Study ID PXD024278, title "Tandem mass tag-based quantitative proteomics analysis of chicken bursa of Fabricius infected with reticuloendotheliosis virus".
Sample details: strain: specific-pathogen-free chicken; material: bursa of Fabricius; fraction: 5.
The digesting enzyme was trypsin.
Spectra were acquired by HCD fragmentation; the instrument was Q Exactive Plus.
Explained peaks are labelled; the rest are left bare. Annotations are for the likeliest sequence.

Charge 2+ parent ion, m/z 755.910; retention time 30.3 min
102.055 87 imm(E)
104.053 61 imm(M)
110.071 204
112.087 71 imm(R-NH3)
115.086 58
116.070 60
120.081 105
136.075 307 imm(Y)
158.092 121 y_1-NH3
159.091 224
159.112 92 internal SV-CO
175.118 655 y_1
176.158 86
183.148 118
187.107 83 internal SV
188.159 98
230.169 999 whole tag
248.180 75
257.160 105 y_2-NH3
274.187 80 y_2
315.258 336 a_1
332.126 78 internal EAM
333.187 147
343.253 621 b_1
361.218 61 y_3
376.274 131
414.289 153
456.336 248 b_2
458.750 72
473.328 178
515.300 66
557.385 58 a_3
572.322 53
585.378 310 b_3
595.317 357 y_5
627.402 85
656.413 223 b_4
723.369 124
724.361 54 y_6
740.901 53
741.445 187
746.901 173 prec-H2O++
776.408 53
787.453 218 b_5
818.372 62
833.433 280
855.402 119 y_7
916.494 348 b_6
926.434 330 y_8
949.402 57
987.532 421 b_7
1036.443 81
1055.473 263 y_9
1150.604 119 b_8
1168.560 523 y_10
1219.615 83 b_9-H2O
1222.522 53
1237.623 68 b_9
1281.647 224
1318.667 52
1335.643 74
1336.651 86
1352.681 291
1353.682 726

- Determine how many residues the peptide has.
  Peptide length = 11 residues.

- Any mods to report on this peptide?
  Yes, this peptide carries a TMT 6/10/11-plex tag on the N-terminus.

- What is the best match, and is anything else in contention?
  (tmt)-LLEAMEAYSVR
Confidence: 99%

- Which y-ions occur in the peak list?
  y1, y2, y3, y5, y6, y7, y8, y9 and y10.

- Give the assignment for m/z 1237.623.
  m/z 1237.623 is identified as b_9, representing the first 9 residues (LLEAMEAYS), charge 1+.

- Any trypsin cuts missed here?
  None present.

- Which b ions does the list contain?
  b1, b2, b3, b4, b5, b6, b7, b8 and b9.